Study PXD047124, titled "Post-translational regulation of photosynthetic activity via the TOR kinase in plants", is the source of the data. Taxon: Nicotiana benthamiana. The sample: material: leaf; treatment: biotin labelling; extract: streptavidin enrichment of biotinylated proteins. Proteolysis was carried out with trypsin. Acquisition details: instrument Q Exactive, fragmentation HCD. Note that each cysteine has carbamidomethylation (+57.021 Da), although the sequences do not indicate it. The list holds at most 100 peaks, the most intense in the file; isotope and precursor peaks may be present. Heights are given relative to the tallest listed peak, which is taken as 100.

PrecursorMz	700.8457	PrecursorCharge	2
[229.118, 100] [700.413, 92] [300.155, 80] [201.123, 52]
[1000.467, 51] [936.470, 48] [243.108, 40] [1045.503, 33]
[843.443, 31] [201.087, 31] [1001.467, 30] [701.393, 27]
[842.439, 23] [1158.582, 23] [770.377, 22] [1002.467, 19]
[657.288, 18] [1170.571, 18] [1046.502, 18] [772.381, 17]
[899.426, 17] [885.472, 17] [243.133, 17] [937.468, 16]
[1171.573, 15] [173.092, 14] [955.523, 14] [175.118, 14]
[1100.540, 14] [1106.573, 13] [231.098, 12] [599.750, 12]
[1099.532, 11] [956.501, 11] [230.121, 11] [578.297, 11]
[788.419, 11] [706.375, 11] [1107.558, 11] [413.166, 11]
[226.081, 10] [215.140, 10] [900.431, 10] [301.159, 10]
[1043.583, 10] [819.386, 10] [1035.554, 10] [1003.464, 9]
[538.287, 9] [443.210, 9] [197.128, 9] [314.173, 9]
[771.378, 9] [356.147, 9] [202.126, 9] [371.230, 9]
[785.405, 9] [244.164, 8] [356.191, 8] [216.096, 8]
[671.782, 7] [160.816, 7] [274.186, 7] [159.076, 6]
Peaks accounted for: [(538.287, "y4"), (772.381, "y6"), (885.472, "y7"), (1045.503, "y8"), (1158.582, "y9"), (243.108, "b2"), (356.191, "b3"), (226.081, "b2-17"), (1046.502, "y8 isotope")]
Proposed peptide: NQICLSFYEVK
Reliability: 99%
Matched intensity: 14% | Observed mass: 1399.677 Da